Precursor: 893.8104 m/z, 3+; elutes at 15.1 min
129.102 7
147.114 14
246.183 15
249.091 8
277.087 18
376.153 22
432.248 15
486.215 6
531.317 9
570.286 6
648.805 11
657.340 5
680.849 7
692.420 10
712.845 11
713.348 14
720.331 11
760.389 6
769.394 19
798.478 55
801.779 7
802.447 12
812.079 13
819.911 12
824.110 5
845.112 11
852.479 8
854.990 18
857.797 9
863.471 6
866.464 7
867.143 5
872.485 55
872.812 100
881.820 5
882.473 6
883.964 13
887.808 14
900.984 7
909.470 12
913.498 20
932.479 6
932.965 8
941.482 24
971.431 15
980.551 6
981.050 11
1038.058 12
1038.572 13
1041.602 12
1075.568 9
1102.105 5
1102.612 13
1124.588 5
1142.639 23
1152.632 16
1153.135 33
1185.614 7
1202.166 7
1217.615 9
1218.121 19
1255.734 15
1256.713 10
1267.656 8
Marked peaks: y1+ (147.114), y2+ (246.183), y4+ (432.248), y5+ (531.317), y8+ (798.478), y9+ (913.498), y10+ (1041.602), y11+ (1142.639), y12+ (1255.734), y13++ (692.420), y16++ (854.990), y18++ (980.551), y19++ (1038.058), y20++ (1102.105), y21++ (1152.632), y22++ (1202.166), y22+++ (801.779), b2+ (277.087), b3+ (376.153), b6+ (720.331), b8+ (971.431), b8++ (486.215), b11++ (648.805), b12++ (712.845), b13++ (769.394), b14++ (819.911), b15++ (883.964), b16++ (941.482), b20++ (1124.588), b22++ (1217.615), y1-H2O+ (129.102), b13-H2O++ (760.389), b16-H2O++ (932.479), b16-NH3++ (932.965), a2+ (249.091), precursor-H2O+++ (887.808), b12++ M+1 (713.348), y18++ M+1 (981.050), y20++ M+1 (1102.612), y21++ M+1 (1153.135), b22++ M+1 (1218.121)
Call: M[Oxidation]EVTKDNHPVEKLTKDPAVVGEVK
Est. probability: 0.99
Modified residues: oxidation on M1 | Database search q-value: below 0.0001 | Observed mass: 2678.409 Da | Residues whose order the peaks leave open: M1-E2, N7-H8, P9-E11, P17-V19, G21-E22

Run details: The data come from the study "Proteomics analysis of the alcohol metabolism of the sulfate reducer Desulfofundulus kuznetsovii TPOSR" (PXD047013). Derived from Desulfofundulus sp. TPOSR. Experimental condition: strain: TPOSR (DSM 110707); genome: GCF_011393055.1; material: cells; treatment: lactate (20 mM) as electron donor; time: mid-exponential phase. enzyme=trypsin. Tandem mass spectra were obtained on Orbitrap Exploris 480 by means of HCD fragmentation.